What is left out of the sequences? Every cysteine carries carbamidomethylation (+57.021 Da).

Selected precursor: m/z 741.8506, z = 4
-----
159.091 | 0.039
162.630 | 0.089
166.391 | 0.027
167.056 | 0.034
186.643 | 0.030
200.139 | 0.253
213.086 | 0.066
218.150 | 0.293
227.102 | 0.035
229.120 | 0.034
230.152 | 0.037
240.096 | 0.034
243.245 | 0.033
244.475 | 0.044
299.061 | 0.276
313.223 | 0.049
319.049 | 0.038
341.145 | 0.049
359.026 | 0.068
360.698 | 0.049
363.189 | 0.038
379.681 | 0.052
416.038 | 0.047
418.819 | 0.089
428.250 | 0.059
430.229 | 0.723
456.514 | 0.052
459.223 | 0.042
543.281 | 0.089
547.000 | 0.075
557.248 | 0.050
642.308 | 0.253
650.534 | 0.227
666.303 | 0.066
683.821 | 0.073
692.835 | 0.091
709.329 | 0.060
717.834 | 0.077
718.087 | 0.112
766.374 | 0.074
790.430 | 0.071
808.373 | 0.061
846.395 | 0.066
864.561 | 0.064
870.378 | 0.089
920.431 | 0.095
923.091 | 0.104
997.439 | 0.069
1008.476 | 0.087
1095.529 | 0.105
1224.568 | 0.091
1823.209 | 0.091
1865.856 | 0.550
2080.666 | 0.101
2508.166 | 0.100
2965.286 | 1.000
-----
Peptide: AKIDDPDDTKPEDWDKPENIPDPDAK
ID confidence: 0.90
Runners-up: none
Chemical formula: C128H194N32O49
Calculated mass: 2963.3672 Da
Precursor mass error: +2.0 ppm
Backbone bonds with an ion: 10 of 25
Observed mass: 2963.373 Da
Stretches of unproven order: A1-K2, P6-D8, T9-K10, P11-K16, P17-I20, P21-D22, P23-D24, A25-K26
Fragment ions: 218.150 y2+ +AK, 430.229 y4+ +PD, 642.308 y6+ +PD, 1095.529 y10+, 1865.856 y16+, 200.139 b2+ +AK, 313.223 b3+ +I, 428.250 b4+ +D, 543.281 b5+ +D, 870.378 b8+ +PDD, 341.145 PEN internal, 159.091 Imm-W

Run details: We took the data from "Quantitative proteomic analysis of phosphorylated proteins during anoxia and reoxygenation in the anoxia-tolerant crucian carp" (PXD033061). Derived from Carassius carassius. Sample details: material: brain; extract: phosphopeptides (TiO2 enrichment). The peptides come from proteins digested with trypsin. Recorded on Q Exactive.